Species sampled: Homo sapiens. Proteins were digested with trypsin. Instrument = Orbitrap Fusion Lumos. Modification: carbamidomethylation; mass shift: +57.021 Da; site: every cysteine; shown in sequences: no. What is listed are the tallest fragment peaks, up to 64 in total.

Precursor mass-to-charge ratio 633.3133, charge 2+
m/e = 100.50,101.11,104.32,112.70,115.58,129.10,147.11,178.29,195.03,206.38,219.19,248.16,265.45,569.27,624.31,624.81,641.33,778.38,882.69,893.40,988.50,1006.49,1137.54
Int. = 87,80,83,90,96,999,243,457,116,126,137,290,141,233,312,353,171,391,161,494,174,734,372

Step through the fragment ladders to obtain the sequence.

Precursor neutral mass is 1264.612 Da (m/z 633.3133, charge state 2+).

In the y series, reading runs from the C-terminus and begins at water plus a proton (19.018):
y1 147.11: +128.09 = K
y2 248.16: +101.05 = T
y ion 778.38: +530.22 = a stretch that the mass alone does not identify
y ion 893.40: +115.02 = D
y ion 1006.49: +113.09 = L/I
y ion 1137.54: +131.05 = M
The gap from the last y ion to the whole peptide (MH+) is 128.08, which corresponds to K

Putting the steps together: KMLD[gap 530.22]TK. This is not a full sequence. L = Leu or Ile.

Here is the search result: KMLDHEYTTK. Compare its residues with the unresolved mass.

530.22: HEYT, 530.213 by calculation
The whole peptide comes to 1264.612 Da, against 1264.612 measured.

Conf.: firm, 99%
Assignments:
101.11	a1
129.10	y1-H2O
147.11	y1
248.16	y2
569.27	y9++
624.31	prec-H2O++
624.81	prec-NH3++
778.38	y6
893.40	y7
1006.49	y8
1137.54	y9